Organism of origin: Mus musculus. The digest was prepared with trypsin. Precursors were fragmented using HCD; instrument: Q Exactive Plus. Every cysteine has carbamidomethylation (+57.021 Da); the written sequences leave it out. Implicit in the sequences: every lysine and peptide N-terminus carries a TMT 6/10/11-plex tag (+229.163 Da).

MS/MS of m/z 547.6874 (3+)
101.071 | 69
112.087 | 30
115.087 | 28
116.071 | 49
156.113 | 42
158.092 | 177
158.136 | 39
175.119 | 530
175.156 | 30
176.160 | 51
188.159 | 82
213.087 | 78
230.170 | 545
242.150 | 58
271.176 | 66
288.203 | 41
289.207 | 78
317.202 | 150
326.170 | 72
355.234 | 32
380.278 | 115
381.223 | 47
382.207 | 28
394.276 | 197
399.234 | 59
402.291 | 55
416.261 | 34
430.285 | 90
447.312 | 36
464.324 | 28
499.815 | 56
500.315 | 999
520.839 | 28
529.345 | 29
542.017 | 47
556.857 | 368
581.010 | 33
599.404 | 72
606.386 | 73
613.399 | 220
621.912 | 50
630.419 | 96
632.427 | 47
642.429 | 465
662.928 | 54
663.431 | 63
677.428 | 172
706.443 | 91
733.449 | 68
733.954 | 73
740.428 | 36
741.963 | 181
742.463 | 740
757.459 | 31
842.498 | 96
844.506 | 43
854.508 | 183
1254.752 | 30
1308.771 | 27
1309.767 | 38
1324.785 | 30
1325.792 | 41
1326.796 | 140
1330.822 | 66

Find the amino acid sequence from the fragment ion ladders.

Precursor record: m/z 547.6874 | charge 3+ | neutral mass 1640.040 Da.

y series, read from the C-terminus, beginning at water plus a proton (19.018):
y1 175.119: +156.101 = R
y2 288.203: +113.084 = L/I
y3 416.261: +128.058 = Q
y4 529.345: +113.084 = L/I
y5 642.429: +113.084 = L/I
y6 757.459: +115.030 = D
y7 854.508: +97.049 = P
Taking the last y ion from MH+ leaves 786.54 = an open gap

Here is the b series, read from the N-terminus and starting from a proton (1.007):
b1 317.202: +316.195 = S with the terminal +229.16
b2 430.285: +113.083 = L/I

Across the two ladders, b 430.285 to the complement of y 854.508: 357.26 = K(+229.16)

The matched peptide reads SIKPDLIQLR and has a calculated mass of 1640.039 Da. Caveat: nothing in these steps tells L from I.

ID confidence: near certain, 99%
Peak assignments: 101.07 (immonium Q), 112.09 (immonium R-NH3), 158.09 (y1-NH3), 175.12 (y1), 213.09 (int(PD)), 230.17 (cleaved tag), 242.15 (int(IQ)), 271.18 (y2-NH3), 288.20 (y2), 289.21 (a1), 317.20 (b1), 326.17 (int(PDL)), 355.23 (int(LIQ)), 394.28 (b3++), 399.23 (y3-NH3), 402.29 (a2), 416.26 (y3), 430.29 (b2), 500.32 (b5++), 529.35 (y4), 556.86 (b6++), 606.39 (y8++), 613.40 (b7++), 642.43 (y5), 662.93 (y9++), 663.43 (y9++ iso1), 677.43 (b8++), 740.43 (y6-NH3), 757.46 (y6), 854.51 (y7)